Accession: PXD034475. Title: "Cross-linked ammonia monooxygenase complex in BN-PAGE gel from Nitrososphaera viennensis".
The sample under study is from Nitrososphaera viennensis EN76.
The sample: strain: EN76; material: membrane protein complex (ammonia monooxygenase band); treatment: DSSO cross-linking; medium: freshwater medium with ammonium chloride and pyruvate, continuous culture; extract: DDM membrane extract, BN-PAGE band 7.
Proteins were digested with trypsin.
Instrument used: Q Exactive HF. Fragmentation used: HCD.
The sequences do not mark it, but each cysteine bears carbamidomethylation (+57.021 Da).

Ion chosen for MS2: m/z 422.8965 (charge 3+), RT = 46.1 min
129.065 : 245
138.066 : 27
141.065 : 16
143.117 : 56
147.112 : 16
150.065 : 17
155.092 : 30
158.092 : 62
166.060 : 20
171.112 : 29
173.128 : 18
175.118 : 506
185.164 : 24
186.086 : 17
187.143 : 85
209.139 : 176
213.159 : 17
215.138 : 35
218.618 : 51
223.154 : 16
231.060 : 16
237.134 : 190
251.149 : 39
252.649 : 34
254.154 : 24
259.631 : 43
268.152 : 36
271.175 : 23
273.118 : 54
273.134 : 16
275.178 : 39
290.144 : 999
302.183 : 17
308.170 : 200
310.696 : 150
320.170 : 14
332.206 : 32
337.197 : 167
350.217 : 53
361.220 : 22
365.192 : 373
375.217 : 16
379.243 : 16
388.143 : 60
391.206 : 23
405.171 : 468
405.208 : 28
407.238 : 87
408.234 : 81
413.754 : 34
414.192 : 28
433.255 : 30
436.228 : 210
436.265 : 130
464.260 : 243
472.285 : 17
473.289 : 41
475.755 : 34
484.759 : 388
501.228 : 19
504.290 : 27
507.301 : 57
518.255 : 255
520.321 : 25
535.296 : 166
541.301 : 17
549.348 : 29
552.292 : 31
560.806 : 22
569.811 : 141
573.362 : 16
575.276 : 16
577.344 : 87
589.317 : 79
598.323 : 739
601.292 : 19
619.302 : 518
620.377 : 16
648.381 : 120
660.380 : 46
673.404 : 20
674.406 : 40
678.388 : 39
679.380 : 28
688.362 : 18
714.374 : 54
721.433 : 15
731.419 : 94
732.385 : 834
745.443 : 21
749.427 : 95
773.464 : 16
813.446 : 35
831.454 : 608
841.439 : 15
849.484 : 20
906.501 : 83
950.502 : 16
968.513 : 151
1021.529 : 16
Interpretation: AGGIHVLTIDDR (confidence 99%)
Chemical formula: C54H91N17O18
Error: -4.0 ppm
Protein: 50S ribosomal protein L3 (rpl3p, A0A060HGI5)
What each peak is: 129.065 -> b2 | 143.117 -> GI-CO internal | 158.092 -> a3 | 171.112 -> GI internal | 175.118 -> y1 | 185.164 -> VL-CO internal | 186.086 -> b3 | 187.143 -> LT-CO internal | 209.139 -> HV-CO internal | 213.159 -> VL internal | 215.138 -> LT internal | 218.618 -> b5²⁺ | 223.154 -> IH-CO internal | 231.060 -> DD internal | 237.134 -> HV internal | 251.149 -> IH internal | 259.631 -> y4²⁺ | 268.152 -> b6²⁺ | 273.118 -> y2-NH3 | 290.144 -> y2 | 308.170 -> GIH internal | 350.217 -> IHV internal | 365.192 -> GGIH internal | 375.217 -> b8²⁺ | 388.143 -> y3-NH3 | 405.171 -> y3 | 407.238 -> GIHV internal | 408.234 -> a5 | 436.228 -> b5 | 475.755 -> y8-H2O²⁺ | 484.759 -> y8²⁺ | 501.228 -> y4-NH3 | 507.301 -> a6 | 518.255 -> y4 | 535.296 -> b6 | 541.301 -> y9²⁺ | 560.806 -> y10-H2O²⁺ | 569.811 -> y10²⁺ | 589.317 -> y11-H2O²⁺ | 598.323 -> y11²⁺ | 601.292 -> y5-H2O | 619.302 -> y5 | 648.381 -> b7 | 714.374 -> y6-H2O | 721.433 -> a8 | 731.419 -> b8-H2O | 732.385 -> y6 | 749.427 -> b8 | 813.446 -> y7-H2O | 831.454 -> y7 | 950.502 -> y8-H2O | 968.513 -> y8